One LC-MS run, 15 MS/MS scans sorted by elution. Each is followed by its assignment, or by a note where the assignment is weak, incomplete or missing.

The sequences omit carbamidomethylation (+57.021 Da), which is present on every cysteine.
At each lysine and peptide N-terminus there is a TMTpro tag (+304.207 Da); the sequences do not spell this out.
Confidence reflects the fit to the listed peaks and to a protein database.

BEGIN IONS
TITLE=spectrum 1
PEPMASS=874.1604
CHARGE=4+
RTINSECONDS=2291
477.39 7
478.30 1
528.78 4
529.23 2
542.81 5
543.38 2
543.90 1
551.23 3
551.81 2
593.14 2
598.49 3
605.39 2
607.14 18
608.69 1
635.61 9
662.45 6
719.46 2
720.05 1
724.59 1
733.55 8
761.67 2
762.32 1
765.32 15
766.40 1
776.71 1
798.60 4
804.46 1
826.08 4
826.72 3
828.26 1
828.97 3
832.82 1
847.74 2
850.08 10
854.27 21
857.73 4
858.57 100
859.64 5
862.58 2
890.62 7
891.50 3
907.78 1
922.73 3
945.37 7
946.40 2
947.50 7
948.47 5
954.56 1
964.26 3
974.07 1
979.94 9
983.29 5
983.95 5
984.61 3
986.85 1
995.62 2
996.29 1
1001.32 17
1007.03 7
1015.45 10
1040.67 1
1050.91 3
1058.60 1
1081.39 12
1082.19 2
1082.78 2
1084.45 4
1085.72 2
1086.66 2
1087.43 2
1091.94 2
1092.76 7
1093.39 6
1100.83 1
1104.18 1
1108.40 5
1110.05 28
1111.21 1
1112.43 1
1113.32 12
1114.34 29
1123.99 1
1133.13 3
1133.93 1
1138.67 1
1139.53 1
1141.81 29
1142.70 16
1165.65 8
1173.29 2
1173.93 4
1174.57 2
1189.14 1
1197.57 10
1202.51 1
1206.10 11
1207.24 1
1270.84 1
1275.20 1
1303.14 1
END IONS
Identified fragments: 945.37 y9, 922.73 y18++, 1113.32 y22++, 1141.81 y23++ +G, 850.08 y25+++ +HQ, 477.39 b2 +GD, 947.50 b7, 1084.45 b8 +H, 607.14 b9++ +Q, 635.61 b10++ +G, 1015.45 y20++ or y10-NH3, 478.30 b2 M+1, 946.40 y9 M+1, 948.47 b7 M+1
Top hit: GDQGPMGHQGPVGQEGEP[Oxidation]GRP[Oxidation]GSP[Oxidation]GLP[Oxidation]GM[Oxidation]P[Oxidation]GR (prob. 70%); or none of these (prob. 30%)
Precursor neutral mass: 3492.612 Da

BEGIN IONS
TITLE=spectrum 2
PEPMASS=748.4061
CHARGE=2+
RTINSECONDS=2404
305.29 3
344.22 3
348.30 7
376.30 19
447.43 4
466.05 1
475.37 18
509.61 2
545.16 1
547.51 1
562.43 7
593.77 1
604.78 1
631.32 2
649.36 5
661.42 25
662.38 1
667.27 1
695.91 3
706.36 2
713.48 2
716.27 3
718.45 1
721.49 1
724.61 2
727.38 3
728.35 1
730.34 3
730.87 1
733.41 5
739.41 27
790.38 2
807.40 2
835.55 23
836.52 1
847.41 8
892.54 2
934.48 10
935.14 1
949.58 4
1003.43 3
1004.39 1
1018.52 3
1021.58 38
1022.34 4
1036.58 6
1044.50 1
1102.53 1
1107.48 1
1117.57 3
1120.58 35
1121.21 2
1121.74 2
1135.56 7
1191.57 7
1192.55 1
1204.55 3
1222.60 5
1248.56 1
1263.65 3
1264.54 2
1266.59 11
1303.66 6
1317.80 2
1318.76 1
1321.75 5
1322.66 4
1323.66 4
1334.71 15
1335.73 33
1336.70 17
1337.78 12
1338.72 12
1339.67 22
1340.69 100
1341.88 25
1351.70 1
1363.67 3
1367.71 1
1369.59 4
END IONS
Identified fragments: 661.42 y7, 847.41 y9 +GE, 934.48 y10 +S, 1021.58 y11 +S, 1120.58 y12 +V, 376.30 b1 +A, 475.37 b2 +V, 562.43 b3 +S, 649.36 b4 +S, 706.36 b5 +G, 835.55 b6 +E, 892.54 b7 +G, 949.58 b8 +G, 1036.58 b9 +S, 1135.56 b10 +V, 1222.60 b11 +S, 1321.75 b12 +V, 344.22 y3-NH3, 1018.52 b9-H2O, 1117.57 b10-H2O, 1303.66 b12-H2O, 348.30 a1, 447.43 a2, 739.41 precursor-H2O++, 662.38 y7 M+1, 836.52 b6 M+1, 1322.66 b12 M+1
Top hit: AVSSGEGGSVSVR (prob. 99%)
Monoisotopic mass: 1494.7963 Da
Protein's organism: Mus musculus
Precursor neutral mass: 1494.798 Da
Order not fixed by the main ion series: none

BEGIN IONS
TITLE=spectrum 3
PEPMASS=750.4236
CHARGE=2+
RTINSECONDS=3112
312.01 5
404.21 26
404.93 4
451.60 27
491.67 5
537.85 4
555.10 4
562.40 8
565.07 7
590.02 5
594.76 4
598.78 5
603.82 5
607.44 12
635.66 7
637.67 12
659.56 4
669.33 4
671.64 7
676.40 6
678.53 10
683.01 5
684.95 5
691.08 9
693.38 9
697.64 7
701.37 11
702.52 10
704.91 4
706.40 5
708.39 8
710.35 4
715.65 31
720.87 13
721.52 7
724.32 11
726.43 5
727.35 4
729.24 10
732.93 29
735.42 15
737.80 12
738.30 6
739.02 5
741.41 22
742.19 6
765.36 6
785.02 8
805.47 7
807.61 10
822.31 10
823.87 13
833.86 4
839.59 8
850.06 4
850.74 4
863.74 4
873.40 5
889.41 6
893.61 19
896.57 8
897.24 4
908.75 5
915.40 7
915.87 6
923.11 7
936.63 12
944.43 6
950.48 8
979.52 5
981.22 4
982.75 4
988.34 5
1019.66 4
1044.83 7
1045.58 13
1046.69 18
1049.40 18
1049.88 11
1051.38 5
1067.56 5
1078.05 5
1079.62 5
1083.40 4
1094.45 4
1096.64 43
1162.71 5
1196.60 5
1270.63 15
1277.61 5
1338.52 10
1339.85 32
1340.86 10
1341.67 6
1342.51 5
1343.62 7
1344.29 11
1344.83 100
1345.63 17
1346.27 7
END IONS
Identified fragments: 451.60 y1 +K, 607.44 y3 +GV, 678.53 y4 +A, 807.61 y5 +E, 936.63 y6 +E, 1096.64 y7 +C, 693.38 b3 +VCE, 822.31 b4 +E, 893.61 b5 +A, 950.48 b6 +G, 1049.40 b7 +V, 1079.62 y7-NH3, 404.21 b1 or y5++, 741.41 precursor-H2O++
Top hit: VCEEAGVK (prob. 99%)
Monoisotopic mass: 1498.8311 Da
Precursor neutral mass: 1498.833 Da
Order not fixed by the main ion series: none

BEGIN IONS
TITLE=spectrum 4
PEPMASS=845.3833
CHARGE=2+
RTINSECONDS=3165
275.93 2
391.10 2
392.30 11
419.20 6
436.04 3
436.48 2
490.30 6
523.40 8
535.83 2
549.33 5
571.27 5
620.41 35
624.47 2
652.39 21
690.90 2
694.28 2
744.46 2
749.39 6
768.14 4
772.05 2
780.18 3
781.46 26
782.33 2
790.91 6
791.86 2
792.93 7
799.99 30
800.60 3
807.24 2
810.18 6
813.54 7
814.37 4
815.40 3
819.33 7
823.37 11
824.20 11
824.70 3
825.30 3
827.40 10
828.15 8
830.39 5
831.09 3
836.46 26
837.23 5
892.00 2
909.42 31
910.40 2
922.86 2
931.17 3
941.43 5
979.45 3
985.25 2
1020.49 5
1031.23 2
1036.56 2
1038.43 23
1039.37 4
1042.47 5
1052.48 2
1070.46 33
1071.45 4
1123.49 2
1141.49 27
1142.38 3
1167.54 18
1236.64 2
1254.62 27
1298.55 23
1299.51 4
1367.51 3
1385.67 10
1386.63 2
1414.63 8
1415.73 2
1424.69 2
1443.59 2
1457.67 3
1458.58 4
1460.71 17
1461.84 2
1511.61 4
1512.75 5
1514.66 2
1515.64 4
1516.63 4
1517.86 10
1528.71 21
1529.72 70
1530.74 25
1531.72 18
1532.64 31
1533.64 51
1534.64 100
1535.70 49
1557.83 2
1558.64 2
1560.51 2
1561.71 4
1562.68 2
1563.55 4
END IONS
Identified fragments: 549.33 y4, 620.41 y5 +A, 749.39 y6 +E, 909.42 y7 +C, 1038.43 y8 +E, 1167.54 y9 +E, 1298.55 y10 +M, 392.30 b1 +S, 523.40 b2 +M, 652.39 b3 +E, 781.46 b4 +E, 941.43 b5 +C, 1070.46 b6 +E, 1141.49 b7 +A, 1254.62 b8 +L, 1414.63 b9 +C, 1515.64 b10 +T, 419.20 y3-NH3, 1020.49 y8-H2O, 1052.48 b6-H2O, 1123.49 b7-H2O, 1236.64 b8-H2O, 624.47 a3, 1042.47 a6, 836.46 precursor-H2O++, 782.33 b4 M+1, 910.40 y7 M+1, 1039.37 y8 M+1, 1071.45 b6 M+1, 1142.38 b7 M+1, 1299.51 y10 M+1, 1415.73 b9 M+1, 1516.63 b10 M+1
Top hit: SMEECEALCTR (prob. 99%)
Monoisotopic mass: 1688.7493 Da
Precursor neutral mass: 1688.752 Da
Order not fixed by the main ion series: none

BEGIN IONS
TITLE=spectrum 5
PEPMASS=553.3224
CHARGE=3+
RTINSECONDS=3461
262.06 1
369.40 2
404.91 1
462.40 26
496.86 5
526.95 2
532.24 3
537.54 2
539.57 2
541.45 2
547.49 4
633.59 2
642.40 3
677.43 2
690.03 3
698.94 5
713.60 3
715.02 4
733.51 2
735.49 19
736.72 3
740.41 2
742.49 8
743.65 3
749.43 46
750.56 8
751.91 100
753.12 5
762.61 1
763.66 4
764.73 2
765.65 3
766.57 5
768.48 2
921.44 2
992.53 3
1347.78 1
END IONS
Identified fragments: 735.49 y6, 921.44 y8 +AD, 369.40 b1++ +K, 642.40 b6++, 698.94 b7++ +L, 742.49 b8++ +S, 532.24 y5-NH3, 633.59 b6-H2O++, 690.03 b7-H2O++, 733.51 b8-H2O++, 462.40 y4 or b3++, 547.49 precursor-H2O+++
Top hit: KADWSSLSR (prob. 99%)
Monoisotopic mass: 1656.9444 Da
Precursor neutral mass: 1656.945 Da
Order not fixed by the main ion series: A2-D3, W4-S6

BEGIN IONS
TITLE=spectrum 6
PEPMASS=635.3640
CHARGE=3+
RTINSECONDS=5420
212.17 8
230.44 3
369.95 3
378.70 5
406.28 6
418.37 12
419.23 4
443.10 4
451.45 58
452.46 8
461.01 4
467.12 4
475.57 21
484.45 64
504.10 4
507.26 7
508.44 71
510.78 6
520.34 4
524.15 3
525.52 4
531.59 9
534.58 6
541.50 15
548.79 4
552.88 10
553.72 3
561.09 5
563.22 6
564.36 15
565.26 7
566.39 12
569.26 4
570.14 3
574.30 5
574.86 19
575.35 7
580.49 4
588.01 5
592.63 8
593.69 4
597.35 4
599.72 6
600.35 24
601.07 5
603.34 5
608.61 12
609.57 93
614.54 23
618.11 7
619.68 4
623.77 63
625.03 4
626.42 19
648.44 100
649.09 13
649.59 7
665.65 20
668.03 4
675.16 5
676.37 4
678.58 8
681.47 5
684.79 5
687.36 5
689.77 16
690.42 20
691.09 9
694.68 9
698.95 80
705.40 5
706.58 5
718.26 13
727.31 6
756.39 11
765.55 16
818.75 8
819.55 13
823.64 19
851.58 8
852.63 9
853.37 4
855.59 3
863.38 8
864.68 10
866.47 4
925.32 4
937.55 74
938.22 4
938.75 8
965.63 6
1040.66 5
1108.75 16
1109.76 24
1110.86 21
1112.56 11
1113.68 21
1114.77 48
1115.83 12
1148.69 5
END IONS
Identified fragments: 451.45 y1 +K, 508.44 y2 +G, 609.57 y3 +T, 484.45 y6++ +PNF, 541.50 y7++ +N, 418.37 b1 +I, 531.59 b2 +L, 694.68 b3 +Y, 823.64 b4 +E, 937.55 b5 +N, 1148.69 b7 +PN, 574.86 b7++, 648.44 b8++ +F, 698.95 b9++ +T, 852.63 y5-H2O, 475.57 y6-H2O++, 419.23 b1 M+1, 452.46 y1 M+1
Top hit: ILYENPNFTGK (prob. 99%)
Monoisotopic mass: 1903.0700 Da
Protein's organism: Mus musculus
Precursor neutral mass: 1903.070 Da
Order not fixed by the main ion series: P6-N7

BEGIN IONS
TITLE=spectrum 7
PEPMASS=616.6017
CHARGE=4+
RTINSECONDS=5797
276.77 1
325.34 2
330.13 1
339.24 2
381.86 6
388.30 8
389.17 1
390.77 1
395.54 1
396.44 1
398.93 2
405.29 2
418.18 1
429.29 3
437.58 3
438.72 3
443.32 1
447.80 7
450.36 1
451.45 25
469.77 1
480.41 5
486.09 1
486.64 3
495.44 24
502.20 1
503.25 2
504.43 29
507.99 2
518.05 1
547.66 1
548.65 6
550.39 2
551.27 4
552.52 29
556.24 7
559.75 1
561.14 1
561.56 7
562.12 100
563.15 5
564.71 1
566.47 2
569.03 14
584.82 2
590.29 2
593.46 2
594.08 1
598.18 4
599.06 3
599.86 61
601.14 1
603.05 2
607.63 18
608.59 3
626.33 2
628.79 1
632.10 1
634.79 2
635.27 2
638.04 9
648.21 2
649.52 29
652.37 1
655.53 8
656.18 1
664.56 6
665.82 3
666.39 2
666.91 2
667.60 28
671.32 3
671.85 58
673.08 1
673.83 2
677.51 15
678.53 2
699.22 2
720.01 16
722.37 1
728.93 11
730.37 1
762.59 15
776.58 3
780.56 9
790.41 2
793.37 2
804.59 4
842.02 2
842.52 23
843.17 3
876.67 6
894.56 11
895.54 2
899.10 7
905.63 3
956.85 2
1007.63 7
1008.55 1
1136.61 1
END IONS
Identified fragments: 451.45 y1 +K, 552.52 y2 +T, 667.60 y3 +D, 780.56 y4 +L, 664.56 y6++ +DK, 728.93 y7++ +E, 894.56 b5, 1007.63 b6 +I, 504.43 b6++, 569.03 b7++ +E, 842.52 b9++ +DK, 899.10 b10++ +L, 649.52 y3-H2O, 762.59 y4-H2O, 655.53 y6-H2O++, 720.01 y7-H2O++, 495.44 b6-H2O++, 895.54 b5 M+1, 1008.55 b6 M+1
Top hit: IMEDTIEDKLDTK (prob. 99%)
Monoisotopic mass: 2462.3760 Da
Protein's organism: Mus musculus
Precursor neutral mass: 2462.378 Da
Order not fixed by the main ion series: I1-T5, D8-K9

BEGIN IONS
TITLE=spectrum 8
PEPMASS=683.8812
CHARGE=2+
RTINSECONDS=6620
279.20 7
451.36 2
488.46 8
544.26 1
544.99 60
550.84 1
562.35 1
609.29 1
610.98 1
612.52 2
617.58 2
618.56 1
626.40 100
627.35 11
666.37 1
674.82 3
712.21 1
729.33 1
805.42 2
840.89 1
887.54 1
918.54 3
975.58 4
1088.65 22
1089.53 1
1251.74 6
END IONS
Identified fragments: 279.20 y2 +YP, 805.42 b5, 918.54 b6 +L, 975.58 b7 +G, 1088.65 b8 +L, 1251.74 b9 +Y, 674.82 precursor-H2O++, 1089.53 b8 M+1
Top hit: LDSGQLGLYP (prob. 90%)
Monoisotopic mass: 1365.7465 Da
Protein's organism: Mus musculus
Precursor neutral mass: 1365.748 Da
Order not fixed by the main ion series: L1-Q5

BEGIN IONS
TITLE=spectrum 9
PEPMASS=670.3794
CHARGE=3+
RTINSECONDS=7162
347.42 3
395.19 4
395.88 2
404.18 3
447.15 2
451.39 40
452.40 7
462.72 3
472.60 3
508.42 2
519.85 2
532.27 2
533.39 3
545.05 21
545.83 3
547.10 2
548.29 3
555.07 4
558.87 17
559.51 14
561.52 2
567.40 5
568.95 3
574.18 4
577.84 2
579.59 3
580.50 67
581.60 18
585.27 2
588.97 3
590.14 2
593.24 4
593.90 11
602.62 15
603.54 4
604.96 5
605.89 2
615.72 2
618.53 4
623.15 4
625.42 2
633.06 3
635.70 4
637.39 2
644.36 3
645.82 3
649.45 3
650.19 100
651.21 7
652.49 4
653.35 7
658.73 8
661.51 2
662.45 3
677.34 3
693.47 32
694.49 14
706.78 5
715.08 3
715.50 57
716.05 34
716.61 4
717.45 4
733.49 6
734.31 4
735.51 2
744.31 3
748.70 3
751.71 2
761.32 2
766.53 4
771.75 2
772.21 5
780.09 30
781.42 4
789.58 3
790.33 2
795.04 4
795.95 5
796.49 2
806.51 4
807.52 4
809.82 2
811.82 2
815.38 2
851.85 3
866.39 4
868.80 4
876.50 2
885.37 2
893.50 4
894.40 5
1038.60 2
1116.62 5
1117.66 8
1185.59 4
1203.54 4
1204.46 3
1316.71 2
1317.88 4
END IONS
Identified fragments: 451.39 y1 +K, 580.50 y2 +E, 693.47 y3 +L, 806.51 y4 +L, 1116.62 b7, 558.87 b7++, 1316.71 b9 +SL, 715.50 b10++ +L, 780.09 b11++ +E, 650.19 b9-H2O++, 602.62 b8++ or y8-NH3++, 452.40 y1 M+1, 581.60 y2 M+1, 694.49 y3 M+1
Top hit: D[Dehydrated]ICNDVLSLLEK (prob. 55%); or DICND[Dehydrated]VLSLLEK (prob. 30%); or none of these (prob. 15%)
The fragments leave the site open.
Protein's organism: Mus musculus
Precursor neutral mass: 2008.116 Da

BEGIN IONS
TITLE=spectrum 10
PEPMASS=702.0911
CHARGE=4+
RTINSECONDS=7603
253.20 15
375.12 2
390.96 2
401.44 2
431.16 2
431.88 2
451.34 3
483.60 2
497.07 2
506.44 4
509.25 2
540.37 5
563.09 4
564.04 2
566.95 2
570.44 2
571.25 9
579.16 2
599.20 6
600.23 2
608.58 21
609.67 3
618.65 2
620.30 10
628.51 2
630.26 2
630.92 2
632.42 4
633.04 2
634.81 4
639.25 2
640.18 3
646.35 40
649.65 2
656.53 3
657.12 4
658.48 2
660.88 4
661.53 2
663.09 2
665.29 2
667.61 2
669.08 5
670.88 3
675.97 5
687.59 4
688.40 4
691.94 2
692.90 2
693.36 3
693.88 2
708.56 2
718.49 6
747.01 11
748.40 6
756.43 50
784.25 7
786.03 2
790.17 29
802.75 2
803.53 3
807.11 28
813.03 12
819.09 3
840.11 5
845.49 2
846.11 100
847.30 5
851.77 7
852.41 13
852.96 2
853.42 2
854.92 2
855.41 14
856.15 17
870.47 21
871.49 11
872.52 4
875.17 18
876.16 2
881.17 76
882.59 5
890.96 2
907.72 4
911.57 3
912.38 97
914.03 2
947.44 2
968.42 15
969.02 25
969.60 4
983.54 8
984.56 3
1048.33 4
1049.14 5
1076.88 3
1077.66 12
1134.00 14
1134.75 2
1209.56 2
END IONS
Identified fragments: 253.20 y2 +SF, 540.37 y5 +TSV, 870.47 y8 +CGI, 983.54 y9 +I, 907.72 y16++, 748.40 b4, 855.41 b12++, 912.38 b13++ +I, 968.42 b14++ +I, 1134.00 b17++ +CGI, 852.41 y8-H2O, 871.49 y8 M+1, 984.56 y9 M+1
Top hit: ADQELMTYSHDNIICGITSVSF (prob. 90%)
Monoisotopic mass: 2804.3322 Da
Protein's organism: Mus musculus
Precursor neutral mass: 2804.335 Da
Order not fixed by the main ion series: A1-E4, L5-M6, T7-N12, C15-I17, T18-V20, S21-F22

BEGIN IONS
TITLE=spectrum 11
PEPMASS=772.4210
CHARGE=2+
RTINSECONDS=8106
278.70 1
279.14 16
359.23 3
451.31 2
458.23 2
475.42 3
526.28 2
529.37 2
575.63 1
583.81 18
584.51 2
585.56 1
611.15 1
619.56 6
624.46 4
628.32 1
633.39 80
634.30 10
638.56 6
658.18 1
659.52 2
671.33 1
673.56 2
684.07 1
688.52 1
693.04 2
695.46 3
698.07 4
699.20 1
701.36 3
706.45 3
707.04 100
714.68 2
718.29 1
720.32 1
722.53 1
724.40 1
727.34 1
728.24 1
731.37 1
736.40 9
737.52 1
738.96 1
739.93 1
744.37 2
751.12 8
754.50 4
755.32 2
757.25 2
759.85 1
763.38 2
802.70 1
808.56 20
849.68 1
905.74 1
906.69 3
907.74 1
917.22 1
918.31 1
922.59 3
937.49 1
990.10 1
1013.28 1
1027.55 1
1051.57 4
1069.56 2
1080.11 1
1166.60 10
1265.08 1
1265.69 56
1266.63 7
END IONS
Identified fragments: 279.14 y2 +FL, 736.40 y6, 475.42 b2 +GL, 638.56 b3 +Y, 695.46 b4 +G, 808.56 b5 +I, 922.59 b6 +N, 1166.60 b8 +ED, 1265.69 b9 +V, 737.52 y6 M+1, 1266.63 b9 M+1
Top hit: GLYGINEDVFL (prob. 99%)
Monoisotopic mass: 1542.8254 Da
Protein's organism: Mus musculus
Precursor neutral mass: 1542.827 Da
Order not fixed by the main ion series: G1-L2, E7-D8, F10-L11

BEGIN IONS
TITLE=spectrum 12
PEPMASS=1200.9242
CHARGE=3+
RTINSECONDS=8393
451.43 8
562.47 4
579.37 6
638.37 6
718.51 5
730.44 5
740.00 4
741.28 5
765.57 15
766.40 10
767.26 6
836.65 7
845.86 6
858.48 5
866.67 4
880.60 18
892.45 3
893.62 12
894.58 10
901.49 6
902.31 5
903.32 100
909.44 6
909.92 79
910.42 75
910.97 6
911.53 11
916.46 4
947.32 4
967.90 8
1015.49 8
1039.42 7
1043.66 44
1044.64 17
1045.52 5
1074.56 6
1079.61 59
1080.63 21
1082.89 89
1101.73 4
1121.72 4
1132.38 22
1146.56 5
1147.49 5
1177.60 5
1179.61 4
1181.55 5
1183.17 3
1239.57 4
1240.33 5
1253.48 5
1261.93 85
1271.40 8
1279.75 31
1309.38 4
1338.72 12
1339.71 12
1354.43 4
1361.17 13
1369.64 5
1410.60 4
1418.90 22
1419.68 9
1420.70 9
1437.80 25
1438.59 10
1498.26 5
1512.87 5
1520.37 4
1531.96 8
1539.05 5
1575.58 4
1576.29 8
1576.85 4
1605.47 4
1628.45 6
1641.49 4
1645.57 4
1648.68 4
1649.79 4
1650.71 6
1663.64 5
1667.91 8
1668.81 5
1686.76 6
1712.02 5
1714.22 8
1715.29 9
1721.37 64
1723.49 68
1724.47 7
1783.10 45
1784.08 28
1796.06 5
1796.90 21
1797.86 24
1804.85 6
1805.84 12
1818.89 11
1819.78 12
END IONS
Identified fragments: 451.43 y1 +K, 579.37 y2 +Q, 765.57 y3 +W, 836.65 y4 +A, 893.62 y5 +G, 1079.61 y6 +W, 1437.80 y9 +QDD, 1818.89 y12 +PFD[Cation:Na], 909.92 y12++, 967.90 y13++ +D, 1132.38 y16++ +SIE, 1181.55 y17++ +V, 1279.75 y19++ +PV, 1361.17 y20++ +Y, 1531.96 y23++ +VQN, 1605.47 y24++ +F, 880.60 b5, 1043.66 b6 +Y, 1338.72 b9 +PVV, 1539.05 b11 +SI, 1667.91 b12 +E, 1783.10 b13 +D, 1082.89 b16++ +PFD[Cation:Na], 1261.93 b19++ +QDD, 1418.90 b22++ +WGA, 562.47 y2-NH3, 1044.64 b6 M+1, 1080.63 y6 M+1, 1339.71 b9 M+1, 1668.81 b12 M+1, 1784.08 b13 M+1, 1819.78 y12 M+1
Top hit: SFVQNYPVVSIEDPFDQDDWGAWQK and a sodium ion in place of a proton (+21.982 Da), position not fixed by the fragments (prob. 90%)
Protein's organism: Mus musculus
Precursor neutral mass: 3599.751 Da

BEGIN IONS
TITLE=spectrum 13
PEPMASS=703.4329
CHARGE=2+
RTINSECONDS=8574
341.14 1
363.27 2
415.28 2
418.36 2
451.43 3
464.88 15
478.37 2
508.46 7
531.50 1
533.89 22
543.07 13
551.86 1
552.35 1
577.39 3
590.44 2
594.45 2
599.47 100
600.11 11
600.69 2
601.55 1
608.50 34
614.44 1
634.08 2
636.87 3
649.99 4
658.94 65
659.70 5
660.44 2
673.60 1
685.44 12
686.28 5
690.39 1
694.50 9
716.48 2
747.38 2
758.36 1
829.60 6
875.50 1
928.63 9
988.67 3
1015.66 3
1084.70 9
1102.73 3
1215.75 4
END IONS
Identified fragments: 478.37 y5, 577.39 y6 +V, 988.67 y10, 418.36 b1 +L, 716.48 b4 +IGQ, 829.60 b5 +I, 928.63 b6 +V, 1015.66 b7 +S, 1102.73 b8 +S, 1215.75 b9 +I, 1084.70 b8-H2O, 694.50 precursor-H2O++
Top hit: LIGQIVSSITA (prob. 90%)
Monoisotopic mass: 1404.8513 Da
Precursor neutral mass: 1404.851 Da
Order not fixed by the main ion series: I2-Q4, T10-A11

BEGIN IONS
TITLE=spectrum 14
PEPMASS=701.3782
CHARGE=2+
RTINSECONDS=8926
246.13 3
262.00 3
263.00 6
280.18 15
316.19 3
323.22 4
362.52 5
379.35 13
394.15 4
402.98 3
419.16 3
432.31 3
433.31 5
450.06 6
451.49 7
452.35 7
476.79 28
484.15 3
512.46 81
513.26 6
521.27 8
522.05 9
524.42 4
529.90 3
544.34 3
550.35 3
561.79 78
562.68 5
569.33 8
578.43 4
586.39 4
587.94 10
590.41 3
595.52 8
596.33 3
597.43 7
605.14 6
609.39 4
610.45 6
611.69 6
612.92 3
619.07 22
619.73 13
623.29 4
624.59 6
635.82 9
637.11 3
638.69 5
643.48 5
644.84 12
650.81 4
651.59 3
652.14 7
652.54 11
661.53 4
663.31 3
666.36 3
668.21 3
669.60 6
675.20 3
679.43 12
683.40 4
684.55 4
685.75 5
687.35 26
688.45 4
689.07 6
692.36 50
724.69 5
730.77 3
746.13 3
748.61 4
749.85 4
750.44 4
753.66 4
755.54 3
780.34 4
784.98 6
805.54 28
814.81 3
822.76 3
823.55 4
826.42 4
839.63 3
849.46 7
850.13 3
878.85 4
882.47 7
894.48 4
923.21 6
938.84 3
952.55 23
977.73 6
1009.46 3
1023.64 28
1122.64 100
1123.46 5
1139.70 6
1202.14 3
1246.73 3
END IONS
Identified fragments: 280.18 y2 +NF, 379.35 y3 +V, 597.43 y5 +FA, 805.54 b4, 952.55 b5 +F, 1023.64 b6 +A, 1122.64 b7 +V, 433.31 y4-NH3, 1123.46 b7 M+1
Top hit: NWSLFAVNF (prob. 99%)
Monoisotopic mass: 1400.7413 Da
Protein's organism: Mus musculus
Precursor neutral mass: 1400.742 Da
Order not fixed by the main ion series: N1-L4, N8-F9

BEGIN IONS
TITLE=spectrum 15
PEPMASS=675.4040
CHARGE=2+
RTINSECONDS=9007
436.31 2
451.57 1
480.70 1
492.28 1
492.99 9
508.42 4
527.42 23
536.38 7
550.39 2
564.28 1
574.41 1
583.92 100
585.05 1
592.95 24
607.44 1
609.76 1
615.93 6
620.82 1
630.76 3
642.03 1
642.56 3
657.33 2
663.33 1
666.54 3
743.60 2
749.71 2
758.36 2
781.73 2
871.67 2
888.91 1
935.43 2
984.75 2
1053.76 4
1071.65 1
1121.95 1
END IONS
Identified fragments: 871.67 b5, 984.75 b6 +L, 1053.76 b7-H2O, 666.54 precursor-H2O++
Top hit: LDPIQLSIF (prob. 90%)
Monoisotopic mass: 1348.7927 Da
Protein's organism: Mus musculus
Precursor neutral mass: 1348.793 Da
Order not fixed by the main ion series: L1-Q5, S7-F9

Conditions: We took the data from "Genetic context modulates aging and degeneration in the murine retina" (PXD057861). Source species: Mus musculus. Experimental condition: material: retina; mixed conditions: nine mouse strains at 4, 12 and 18 months, both sexes, plus pooled carrier channel. The protein sample was treated with trypsin for digestion. Setup: Orbitrap Eclipse, CID. Fragments were measured at unit resolution, so match them within 0.5 m/z.